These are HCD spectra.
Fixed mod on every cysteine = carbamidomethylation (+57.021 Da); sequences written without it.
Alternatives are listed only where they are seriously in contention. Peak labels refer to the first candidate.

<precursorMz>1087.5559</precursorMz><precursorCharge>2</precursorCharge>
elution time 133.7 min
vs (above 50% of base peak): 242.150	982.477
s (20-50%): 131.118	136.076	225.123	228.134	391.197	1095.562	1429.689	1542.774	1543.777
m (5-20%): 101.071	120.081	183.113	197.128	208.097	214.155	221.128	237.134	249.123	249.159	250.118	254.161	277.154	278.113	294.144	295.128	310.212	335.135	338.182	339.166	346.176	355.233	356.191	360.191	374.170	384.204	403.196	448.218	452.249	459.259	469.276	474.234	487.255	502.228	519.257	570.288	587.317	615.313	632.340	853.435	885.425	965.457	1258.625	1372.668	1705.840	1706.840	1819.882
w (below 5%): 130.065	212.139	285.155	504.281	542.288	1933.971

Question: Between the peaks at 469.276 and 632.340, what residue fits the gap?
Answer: A gap of 163.064 fits tyrosine (Y), residue mass 163.063.

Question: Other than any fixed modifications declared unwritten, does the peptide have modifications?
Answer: None to report.

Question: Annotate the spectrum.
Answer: y2 +FE at 295.128, y6 at 885.425, y7 +P at 982.477, y8 +I at 1095.562, y9 +Y at 1258.625, y10 +N at 1372.668, y11 +G at 1429.689, y12 +L at 1542.774, y13 +Y at 1705.840, y14 +N at 1819.882, b2 +LQ at 242.150, b3 +L at 355.233, b4 +N at 469.276, b5 +Y at 632.340, y7-17 at 965.457, b2-17 at 225.123, b4-17 at 452.249, b5-17 at 615.313, a2 at 214.155, TF-28 internal at 221.128, LN internal at 228.134, TF internal at 249.123, YL-28 internal at 249.159, NY-28 internal at 250.118, PR internal at 254.161, YL internal at 277.154, NY internal at 278.113, LGN internal at 285.155, GNY internal at 335.135, QLN internal at 356.191, LNY internal at 391.197, NYLG internal at 448.218, LNYL internal at 504.281, QLNY internal at 519.257, immonium Q at 101.071, immonium F at 120.081, immonium Y at 136.076, y12 13C at 1543.777, y13 13C at 1706.840

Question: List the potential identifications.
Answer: {"LQLNYLGNYIPRFWTFE": "99%"}

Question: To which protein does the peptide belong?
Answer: Procollagen-lysine,2-oxoglutarate 5-dioxygenase 1 (PLOD1, Q02809), residues 248 to 264.

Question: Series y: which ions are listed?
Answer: y2, y6, y7, y8, y9, y10, y11, y12, y13 and y14.